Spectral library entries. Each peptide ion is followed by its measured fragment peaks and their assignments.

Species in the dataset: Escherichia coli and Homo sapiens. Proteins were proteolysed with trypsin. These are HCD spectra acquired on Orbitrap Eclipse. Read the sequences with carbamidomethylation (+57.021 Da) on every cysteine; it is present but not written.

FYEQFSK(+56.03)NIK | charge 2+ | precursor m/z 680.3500
120.0805 536 imm(F)
129.0657 53
129.1020 102 y1-H2O+
130.0860 56 y1-NH3+
136.0754 614 imm(Y)
140.1067 140
147.1125 130 y1+
175.1186 40
240.0976 114 int. EQ-H2O
258.1083 71 int. EQ
260.1967 61 y2+
265.1183 66 int. YE-CO
272.1605 51 int. SK(+56.03)
283.1440 999 a2+
293.1132 89 int. YE
299.1714 48 int. K(+56.03)N
311.1390 318 b2+
357.2134 42 y3-NH3+
374.2399 149 y3+
386.2032 74 int. SK(+56.03)N
440.1819 74 b3+
452.2596 42
533.2724 41 int. FSK(+56.03)N
558.3615 102 y4+
645.3936 261 y5+
778.3537 50
792.4617 248 y6+
793.4644 342
886.4598 39
903.4990 95 y7-NH3+
904.4963 153
920.5202 114 y7+
921.5226 252
1006.4631 73
1015.5287 39
1031.5510 37 y8-H2O+
1032.5530 122
1049.5621 171 y8+
1050.5652 559
1213.6278 83
Chance of being right: 90%